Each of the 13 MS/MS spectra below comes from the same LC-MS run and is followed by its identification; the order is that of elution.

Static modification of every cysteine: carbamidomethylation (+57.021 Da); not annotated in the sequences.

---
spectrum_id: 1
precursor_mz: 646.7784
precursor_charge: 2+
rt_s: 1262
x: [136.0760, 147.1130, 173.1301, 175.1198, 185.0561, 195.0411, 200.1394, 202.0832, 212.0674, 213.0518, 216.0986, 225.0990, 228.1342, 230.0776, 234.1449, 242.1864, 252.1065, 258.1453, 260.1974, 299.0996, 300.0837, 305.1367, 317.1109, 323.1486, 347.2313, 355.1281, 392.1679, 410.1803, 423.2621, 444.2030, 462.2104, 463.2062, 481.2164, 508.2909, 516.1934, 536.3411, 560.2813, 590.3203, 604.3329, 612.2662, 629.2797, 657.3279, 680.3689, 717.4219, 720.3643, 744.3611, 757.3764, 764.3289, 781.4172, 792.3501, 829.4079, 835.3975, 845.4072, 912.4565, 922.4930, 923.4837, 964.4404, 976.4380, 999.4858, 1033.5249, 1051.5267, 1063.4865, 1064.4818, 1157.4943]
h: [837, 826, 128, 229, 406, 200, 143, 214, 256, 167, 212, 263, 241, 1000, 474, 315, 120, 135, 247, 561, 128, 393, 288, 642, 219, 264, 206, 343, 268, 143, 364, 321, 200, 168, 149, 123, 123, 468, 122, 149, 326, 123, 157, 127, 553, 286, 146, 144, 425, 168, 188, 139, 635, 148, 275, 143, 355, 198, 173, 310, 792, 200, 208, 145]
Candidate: DNSMTSYM[+15.9949]LSK
Match confidence: almost certain
Could also be: none
Fragment ions:
136.0760  immonium Y
147.1130  y1
202.0832  a2
212.0674  b2-H2O
213.0518  b2-NH3
230.0776  b2
234.1449  y2
299.0996  b3-H2O
300.0837  b3-NH3
317.1109  b3
347.2313  y3
657.3279  y5
744.3611  y6
845.4072  y7
912.4565  y8-CH4SO
976.4380  y8
999.4858  y9-CH4SO
1063.4865  y9
1064.4818  y9 isotope
Another precursor seems to contribute: LKEEQEIYIK, 2+, precursor 646.86. Ions: b2 242.1864, y2 260.1974, y3 423.2621, y4 536.3411, b6 757.3764, y7 922.4930, b8 1033.5249, y8 1051.5267

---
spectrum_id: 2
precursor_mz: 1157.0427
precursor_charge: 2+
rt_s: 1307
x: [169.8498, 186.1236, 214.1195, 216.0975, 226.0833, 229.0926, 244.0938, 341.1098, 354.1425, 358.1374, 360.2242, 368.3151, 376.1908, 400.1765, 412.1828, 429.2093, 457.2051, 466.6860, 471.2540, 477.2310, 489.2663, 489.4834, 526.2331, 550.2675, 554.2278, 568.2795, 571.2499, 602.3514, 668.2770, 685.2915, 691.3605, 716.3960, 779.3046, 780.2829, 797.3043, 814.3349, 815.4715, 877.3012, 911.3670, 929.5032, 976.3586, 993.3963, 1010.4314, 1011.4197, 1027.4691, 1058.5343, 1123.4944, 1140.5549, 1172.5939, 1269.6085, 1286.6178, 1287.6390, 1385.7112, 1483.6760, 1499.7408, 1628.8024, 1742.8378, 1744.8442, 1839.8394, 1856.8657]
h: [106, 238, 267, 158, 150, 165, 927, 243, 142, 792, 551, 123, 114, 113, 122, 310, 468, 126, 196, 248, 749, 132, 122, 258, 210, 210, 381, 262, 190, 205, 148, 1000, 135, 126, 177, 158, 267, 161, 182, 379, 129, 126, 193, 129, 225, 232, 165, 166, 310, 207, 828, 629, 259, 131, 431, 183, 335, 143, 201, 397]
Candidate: NENVNNENVNNENVNIENVK
Match confidence: almost certain
Could also be: none
Fragment ions:
186.1236  int NV-CO
214.1195  int NV
216.0975  a2
226.0833  b2-H2O
229.0926  int NN
244.0938  b2
341.1098  b3-NH3
358.1374  b3
360.2242  y3
429.2093  a4
457.2051  b4
471.2540  y4-H2O
489.2663  y4
554.2278  b5-NH3
571.2499  b5
602.3514  y5
685.2915  b6
716.3960  y6
797.3043  b7-NH3
814.3349  b7
815.4715  y7
929.5032  y8
1010.4314  b9-NH3
1058.5343  y9
1123.4944  b10-H2O
1172.5939  y10
1269.6085  y11-NH3
1286.6178  y11
1385.7112  y12
1499.7408  y13
1628.8024  y14
1742.8378  y15
1839.8394  y16-NH3
1856.8657  y16

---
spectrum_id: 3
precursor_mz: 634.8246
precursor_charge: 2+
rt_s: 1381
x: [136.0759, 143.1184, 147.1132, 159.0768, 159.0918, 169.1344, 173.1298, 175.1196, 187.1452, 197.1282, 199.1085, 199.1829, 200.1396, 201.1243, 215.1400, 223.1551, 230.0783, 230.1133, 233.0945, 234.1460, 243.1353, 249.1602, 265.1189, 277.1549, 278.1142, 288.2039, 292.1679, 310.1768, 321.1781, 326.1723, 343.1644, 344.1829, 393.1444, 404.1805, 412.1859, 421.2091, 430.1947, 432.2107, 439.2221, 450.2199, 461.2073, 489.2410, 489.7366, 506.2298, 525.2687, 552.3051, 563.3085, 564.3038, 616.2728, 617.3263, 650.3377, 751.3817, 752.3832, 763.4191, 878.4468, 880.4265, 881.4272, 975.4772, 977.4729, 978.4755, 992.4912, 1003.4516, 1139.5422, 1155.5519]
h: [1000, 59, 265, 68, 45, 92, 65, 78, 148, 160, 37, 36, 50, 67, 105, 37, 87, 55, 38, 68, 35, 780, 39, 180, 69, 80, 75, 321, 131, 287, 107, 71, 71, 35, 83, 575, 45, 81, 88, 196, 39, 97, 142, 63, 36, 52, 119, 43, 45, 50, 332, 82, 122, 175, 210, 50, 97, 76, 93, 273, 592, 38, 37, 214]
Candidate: IYNDISIESSK
Match confidence: almost certain
Could also be: none
Fragment ions:
136.0759  immonium Y
147.1132  y1
173.1298  int IS-CO
201.1243  int IS
215.1400  int IE-CO
230.0783  int ND
234.1460  y2
243.1353  int IE
249.1602  a2
277.1549  b2
278.1142  int YN
321.1781  y3
343.1644  int NDI
393.1444  int YND
430.1947  int NDIS
432.2107  y4-H2O
450.2199  y4
506.2298  b4
563.3085  y5
650.3377  y6
763.4191  y7
878.4468  y8
992.4912  y9
1155.5519  y10

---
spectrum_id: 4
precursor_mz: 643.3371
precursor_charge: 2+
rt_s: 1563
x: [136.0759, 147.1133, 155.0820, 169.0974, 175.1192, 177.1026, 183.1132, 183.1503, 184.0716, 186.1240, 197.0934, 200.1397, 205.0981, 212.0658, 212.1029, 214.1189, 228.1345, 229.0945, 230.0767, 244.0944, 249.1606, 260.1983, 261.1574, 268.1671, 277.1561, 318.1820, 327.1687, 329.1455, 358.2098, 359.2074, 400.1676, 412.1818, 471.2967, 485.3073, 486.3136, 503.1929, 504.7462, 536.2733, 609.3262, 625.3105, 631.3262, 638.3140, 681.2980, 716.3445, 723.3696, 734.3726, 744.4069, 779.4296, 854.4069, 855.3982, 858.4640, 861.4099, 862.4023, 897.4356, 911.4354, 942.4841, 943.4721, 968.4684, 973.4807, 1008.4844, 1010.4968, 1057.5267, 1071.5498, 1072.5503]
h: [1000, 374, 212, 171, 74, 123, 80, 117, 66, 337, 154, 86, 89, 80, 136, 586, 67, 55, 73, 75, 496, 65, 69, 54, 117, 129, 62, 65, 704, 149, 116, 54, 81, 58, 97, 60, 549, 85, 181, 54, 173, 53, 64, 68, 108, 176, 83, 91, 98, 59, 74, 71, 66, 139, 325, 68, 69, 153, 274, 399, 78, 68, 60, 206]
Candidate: VNVDNICIPNK
Match confidence: almost certain
Could also be: none
Fragment ions:
147.1133  y1
186.1240  a2
197.0934  b2-NH3
214.1189  b2
261.1574  y2
329.1455  int NVD
358.2098  y3
471.2967  y4
503.1929  int DNIC
631.3262  y5
638.3140  b6-NH3
744.4069  y6
911.4354  b8-NH3
973.4807  y8
1008.4844  b9-NH3
1072.5503  y9

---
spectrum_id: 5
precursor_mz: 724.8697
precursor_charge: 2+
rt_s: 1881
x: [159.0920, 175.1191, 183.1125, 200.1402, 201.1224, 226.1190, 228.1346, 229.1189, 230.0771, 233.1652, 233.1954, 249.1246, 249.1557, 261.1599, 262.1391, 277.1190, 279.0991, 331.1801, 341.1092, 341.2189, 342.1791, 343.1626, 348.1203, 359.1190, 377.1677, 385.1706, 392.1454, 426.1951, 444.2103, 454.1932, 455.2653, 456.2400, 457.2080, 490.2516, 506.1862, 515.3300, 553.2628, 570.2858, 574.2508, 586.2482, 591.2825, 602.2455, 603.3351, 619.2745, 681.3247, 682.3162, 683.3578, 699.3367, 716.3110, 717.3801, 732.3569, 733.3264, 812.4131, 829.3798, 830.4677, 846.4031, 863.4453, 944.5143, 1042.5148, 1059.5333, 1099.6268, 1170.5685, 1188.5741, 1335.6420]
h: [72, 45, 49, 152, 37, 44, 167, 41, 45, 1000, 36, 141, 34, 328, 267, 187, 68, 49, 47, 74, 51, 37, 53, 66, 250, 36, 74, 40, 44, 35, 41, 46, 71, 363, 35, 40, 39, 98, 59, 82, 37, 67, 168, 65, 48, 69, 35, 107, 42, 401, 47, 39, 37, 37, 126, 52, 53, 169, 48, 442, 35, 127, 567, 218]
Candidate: IFEDNINIIDDK
Match confidence: almost certain
Could also be: none
Fragment ions:
200.1402  int NI-CO
201.1224  int ID-CO
228.1346  int NI
229.1189  int ID
230.0771  int DN
233.1652  a2
249.1246  int FE-CO
261.1599  b2
262.1391  y2
277.1190  int FE
341.1092  int EDN-H2O
341.2189  int INI
342.1791  int NIN
343.1626  int DNI
359.1190  int EDN
377.1677  y3
392.1454  int FED
455.2653  int NINI
457.2080  int DNIN
490.2516  y4
506.1862  int FEDN
591.2825  a5
602.2455  b5-NH3
603.3351  y5
619.2745  b5
717.3801  y6
732.3569  b6
829.3798  b7-NH3
830.4677  y7
846.4031  b7
944.5143  y8
1042.5148  y9-NH3
1059.5333  y9
1170.5685  b10-NH3
1188.5741  y10
1335.6420  y11

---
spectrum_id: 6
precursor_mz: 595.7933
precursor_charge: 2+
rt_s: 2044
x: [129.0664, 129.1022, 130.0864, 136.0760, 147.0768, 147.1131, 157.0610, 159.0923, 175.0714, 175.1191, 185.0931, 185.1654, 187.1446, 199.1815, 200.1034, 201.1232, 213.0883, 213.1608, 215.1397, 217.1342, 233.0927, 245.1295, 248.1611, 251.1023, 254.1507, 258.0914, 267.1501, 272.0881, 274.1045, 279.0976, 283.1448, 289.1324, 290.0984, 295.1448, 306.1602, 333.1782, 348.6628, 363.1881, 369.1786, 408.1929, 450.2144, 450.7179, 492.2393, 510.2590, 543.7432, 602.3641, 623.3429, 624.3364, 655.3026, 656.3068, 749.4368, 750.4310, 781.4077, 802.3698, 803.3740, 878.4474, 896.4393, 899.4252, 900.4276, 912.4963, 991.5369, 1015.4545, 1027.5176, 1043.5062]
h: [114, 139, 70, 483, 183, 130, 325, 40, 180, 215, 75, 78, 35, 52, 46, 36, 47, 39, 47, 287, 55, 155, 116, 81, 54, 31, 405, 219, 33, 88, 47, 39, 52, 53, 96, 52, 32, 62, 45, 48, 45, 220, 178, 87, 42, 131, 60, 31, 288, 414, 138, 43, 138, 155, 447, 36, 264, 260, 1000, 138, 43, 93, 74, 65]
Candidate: FFDGTLFDTK
Match confidence: almost certain
Could also be: none
Fragment ions:
129.1022  y1-H2O
130.0864  y1-NH3
147.1131  y1
248.1611  y2
267.1501  a2
295.1448  b2
363.1881  y3
510.2590  y4
623.3429  y5
781.4077  y7
896.4393  y8
1043.5062  y9
Another precursor seems to contribute: SSDPFYWMR, 2+, precursor 594.76. Ions: b2 175.0714, y1 175.1191, b3 290.0984, y2 306.1602, y3 492.2393, y4 655.3026, y5 802.3698, y6 899.4252

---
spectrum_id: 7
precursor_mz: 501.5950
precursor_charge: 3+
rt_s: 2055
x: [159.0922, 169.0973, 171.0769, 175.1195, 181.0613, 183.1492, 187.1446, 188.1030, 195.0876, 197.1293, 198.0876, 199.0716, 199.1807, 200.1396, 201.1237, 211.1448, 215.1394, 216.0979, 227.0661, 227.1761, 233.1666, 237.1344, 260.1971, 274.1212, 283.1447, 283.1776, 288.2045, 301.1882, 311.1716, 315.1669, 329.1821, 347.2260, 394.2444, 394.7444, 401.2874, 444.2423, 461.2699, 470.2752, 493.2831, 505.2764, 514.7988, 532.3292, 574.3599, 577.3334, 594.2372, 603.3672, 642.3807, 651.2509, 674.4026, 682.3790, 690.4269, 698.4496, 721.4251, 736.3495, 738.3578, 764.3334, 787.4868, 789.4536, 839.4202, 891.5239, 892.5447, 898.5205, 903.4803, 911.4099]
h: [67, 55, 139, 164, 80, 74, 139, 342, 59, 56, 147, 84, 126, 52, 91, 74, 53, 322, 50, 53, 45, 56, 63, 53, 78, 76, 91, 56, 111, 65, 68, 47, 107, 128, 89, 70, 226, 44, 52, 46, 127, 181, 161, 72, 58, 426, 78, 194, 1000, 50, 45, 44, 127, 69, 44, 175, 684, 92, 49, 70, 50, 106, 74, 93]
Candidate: EDMVHGLFLNSIK
Match confidence: almost certain
Could also be: none
Fragment ions:
227.0661  b2-H2O
260.1971  y2
347.2260  y3
444.2423  y4-NH3
461.2699  y4
514.7988  y9++
574.3599  y5
594.2372  b5-H2O
651.2509  b6-H2O
721.4251  y6
764.3334  b7-H2O
891.5239  y8
911.4099  b8-H2O
Another precursor seems to contribute: NTLAAMLIR, 2+, precursor 501.79. Ions: y1 175.1195, b2 216.0979, y2 288.2045, b3 329.1821, y3 401.2874, y4 532.3292, y5 603.3672, y6 674.4026, y7 787.4868

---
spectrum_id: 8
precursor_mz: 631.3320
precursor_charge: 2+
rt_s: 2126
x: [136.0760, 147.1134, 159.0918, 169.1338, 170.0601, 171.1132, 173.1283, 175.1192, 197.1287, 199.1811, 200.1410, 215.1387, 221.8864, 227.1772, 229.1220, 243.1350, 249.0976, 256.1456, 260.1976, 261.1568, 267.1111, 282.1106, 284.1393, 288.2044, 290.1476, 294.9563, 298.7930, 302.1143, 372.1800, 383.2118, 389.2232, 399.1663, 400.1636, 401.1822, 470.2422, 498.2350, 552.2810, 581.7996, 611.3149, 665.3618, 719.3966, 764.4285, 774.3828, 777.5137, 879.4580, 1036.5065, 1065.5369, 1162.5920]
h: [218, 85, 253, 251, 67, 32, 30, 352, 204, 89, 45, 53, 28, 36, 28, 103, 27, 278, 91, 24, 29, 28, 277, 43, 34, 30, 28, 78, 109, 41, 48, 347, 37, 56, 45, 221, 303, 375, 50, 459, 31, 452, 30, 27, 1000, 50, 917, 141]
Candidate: VPWDVLYVDR
Match confidence: almost certain
Could also be: none
Fragment ions:
136.0760  immonium Y
159.0918  immonium W
169.1338  a2
175.1192  y1
197.1287  b2
256.1456  int PW-CO
284.1393  int PW
290.1476  y2
302.1143  int WD
383.2118  b3
399.1663  int PWD
401.1822  int WDV
470.2422  a4
498.2350  b4
552.2810  y4
581.7996  y9++
665.3618  y5
764.4285  y6
774.3828  int PWDVLY
879.4580  y7
1065.5369  y8
1162.5920  y9

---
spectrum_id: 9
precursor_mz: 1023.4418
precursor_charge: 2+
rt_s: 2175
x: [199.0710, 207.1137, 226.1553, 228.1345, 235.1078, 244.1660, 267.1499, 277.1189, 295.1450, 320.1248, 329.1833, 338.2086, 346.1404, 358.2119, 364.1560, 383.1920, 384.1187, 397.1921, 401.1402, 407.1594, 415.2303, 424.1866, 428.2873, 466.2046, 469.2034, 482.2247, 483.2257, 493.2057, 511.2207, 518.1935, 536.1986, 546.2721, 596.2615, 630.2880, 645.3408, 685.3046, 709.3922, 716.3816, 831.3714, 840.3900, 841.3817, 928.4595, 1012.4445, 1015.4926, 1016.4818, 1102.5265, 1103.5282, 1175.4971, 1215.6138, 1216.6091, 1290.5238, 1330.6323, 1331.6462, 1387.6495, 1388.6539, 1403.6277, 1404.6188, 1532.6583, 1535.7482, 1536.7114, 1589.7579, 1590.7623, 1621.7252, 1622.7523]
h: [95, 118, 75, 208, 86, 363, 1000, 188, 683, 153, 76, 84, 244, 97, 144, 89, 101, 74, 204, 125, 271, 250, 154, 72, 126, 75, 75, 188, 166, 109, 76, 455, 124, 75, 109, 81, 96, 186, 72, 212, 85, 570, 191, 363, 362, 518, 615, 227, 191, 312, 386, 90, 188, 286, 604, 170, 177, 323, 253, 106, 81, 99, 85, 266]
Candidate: NGNDIEIDYGDMINCFR
Match confidence: highly likely
Could also be: none
Fragment ions:
384.1187  b4-NH3
401.1402  b4
482.2247  y3
596.2615  y4
840.3900  y6
1012.4445  y8
1175.4971  y9
1290.5238  y10
1403.6277  y11
1532.6583  y12

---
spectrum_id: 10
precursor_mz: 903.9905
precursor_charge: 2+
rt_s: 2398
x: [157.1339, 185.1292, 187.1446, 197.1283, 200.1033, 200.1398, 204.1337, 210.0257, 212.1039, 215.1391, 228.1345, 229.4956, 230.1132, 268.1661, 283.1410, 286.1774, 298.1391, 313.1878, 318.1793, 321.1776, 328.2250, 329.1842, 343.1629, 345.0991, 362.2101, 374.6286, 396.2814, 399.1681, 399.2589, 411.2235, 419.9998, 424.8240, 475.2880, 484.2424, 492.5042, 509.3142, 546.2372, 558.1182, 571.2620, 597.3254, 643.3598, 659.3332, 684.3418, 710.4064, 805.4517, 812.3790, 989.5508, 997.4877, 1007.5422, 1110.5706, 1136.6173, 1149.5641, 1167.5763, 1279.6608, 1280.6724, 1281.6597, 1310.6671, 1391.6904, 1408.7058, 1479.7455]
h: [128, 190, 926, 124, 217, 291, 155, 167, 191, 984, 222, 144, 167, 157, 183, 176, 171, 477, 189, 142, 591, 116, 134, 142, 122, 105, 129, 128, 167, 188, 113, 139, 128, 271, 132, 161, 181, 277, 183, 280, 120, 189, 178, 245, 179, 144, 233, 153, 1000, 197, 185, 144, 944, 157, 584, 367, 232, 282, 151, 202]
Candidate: TILAQLCPAEILYSSK
Match confidence: almost certain
Could also be: none
Fragment ions:
157.1339  int LA-CO
185.1292  int LA
187.1446  a2
197.1283  b2-H2O
200.1033  int AQ
215.1391  b2
298.1391  int PAE
313.1878  int LAQ
321.1776  y3
328.2250  b3
399.2589  b4
411.2235  int PAEI
484.2424  y4
509.3142  b5-H2O
597.3254  y5
710.4064  y6
1007.5422  y9
1149.5641  y10-H2O
1167.5763  y10
1280.6724  y11
1391.6904  y12-NH3
1408.7058  y12
1479.7455  y13

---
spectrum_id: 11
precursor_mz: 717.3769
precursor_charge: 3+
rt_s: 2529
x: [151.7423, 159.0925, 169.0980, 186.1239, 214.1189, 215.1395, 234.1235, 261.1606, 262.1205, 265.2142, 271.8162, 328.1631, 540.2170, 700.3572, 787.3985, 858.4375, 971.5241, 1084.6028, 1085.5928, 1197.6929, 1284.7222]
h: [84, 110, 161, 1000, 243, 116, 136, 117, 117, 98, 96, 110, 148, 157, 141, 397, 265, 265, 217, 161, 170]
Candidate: NVNFYDLSILLASHSDTLK
Match confidence: almost certain
Could also be: none
Fragment ions:
186.1239  a2
214.1189  b2
215.1395  int TL
234.1235  int NF-CO
262.1205  int NF
328.1631  b3
700.3572  y6
787.3985  y7
858.4375  y8
971.5241  y9
1084.6028  y10
1197.6929  y11
1284.7222  y12

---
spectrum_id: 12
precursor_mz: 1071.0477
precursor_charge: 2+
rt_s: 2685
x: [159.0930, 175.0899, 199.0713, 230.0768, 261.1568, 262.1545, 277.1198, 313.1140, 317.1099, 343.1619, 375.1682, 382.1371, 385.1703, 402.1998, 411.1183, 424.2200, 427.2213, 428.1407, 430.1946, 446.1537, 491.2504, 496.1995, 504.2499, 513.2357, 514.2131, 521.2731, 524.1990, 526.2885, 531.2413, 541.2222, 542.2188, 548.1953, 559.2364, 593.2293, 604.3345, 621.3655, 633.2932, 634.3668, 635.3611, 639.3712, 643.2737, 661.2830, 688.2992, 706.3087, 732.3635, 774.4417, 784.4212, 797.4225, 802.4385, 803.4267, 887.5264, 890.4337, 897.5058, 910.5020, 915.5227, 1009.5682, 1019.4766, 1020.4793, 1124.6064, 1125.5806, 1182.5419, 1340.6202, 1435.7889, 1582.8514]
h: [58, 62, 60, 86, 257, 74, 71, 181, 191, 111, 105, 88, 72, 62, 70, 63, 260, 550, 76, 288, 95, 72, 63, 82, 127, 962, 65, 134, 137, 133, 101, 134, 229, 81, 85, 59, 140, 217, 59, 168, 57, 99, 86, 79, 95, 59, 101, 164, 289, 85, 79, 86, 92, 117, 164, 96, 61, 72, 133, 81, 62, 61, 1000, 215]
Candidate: ESNDLFPTIDVLYLPYNK
Match confidence: almost certain
Could also be: none
Fragment ions:
199.0713  b2-H2O
230.0768  int ND
261.1568  y2
313.1140  b3-H2O
317.1099  int SND
343.1619  int NDL
375.1682  int PYN
424.2200  y3
427.2213  int PTID
428.1407  b4-H2O
430.1946  int SNDL
446.1537  b4
491.2504  int DVLY
504.2499  y4-NH3
521.2731  y4
526.2885  int PTIDV
531.2413  a5
541.2222  b5-H2O
542.2188  b5-NH3
559.2364  b5
634.3668  y5
639.3712  int PTIDVL
688.2992  b6-H2O
706.3087  b6
797.4225  y6
910.5020  y7
1009.5682  y8
1124.6064  y9
1435.7889  y12
1582.8514  y13

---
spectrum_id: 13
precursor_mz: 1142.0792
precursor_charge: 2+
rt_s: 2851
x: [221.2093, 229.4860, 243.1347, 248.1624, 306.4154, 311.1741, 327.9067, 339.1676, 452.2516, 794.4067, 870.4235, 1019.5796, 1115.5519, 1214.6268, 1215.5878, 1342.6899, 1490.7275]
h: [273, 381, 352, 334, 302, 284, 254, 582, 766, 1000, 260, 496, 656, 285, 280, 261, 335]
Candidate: [-17.0265]-QNILENVFQVGMHDISVQTK
Match confidence: highly likely
Could also be: none
Fragment ions:
243.1347  int LE
248.1624  y2
311.1741  a3
339.1676  b3
452.2516  b4
794.4067  b7
1115.5519  y10
1214.6268  y11
1342.6899  y12

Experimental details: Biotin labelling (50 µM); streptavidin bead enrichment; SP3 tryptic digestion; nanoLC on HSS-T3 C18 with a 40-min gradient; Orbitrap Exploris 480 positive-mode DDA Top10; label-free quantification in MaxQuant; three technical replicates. The sample: organism: Plasmodium falciparum; strain: NF54; extract: streptavidin pull-down of biotinylated proteins; method: nanoLC-MS/MS Orbitrap Exploris 480 DDA positive mode. Proteins were digested with trypsin. Fragmentation | HCD.